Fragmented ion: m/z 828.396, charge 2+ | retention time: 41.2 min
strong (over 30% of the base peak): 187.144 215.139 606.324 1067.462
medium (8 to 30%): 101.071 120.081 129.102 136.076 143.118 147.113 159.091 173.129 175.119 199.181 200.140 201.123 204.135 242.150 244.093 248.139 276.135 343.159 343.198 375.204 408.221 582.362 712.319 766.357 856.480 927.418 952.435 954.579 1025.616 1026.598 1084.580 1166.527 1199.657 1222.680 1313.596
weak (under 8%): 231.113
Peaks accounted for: nothing assigned
Best candidate: no peptide assigned

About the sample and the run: Taxonomy: Equus caballus. The sample: material: embryo (conceptus). The peptides come from proteins digested with trypsin. Instrument = Q Exactive HF; fragmentation = HCD.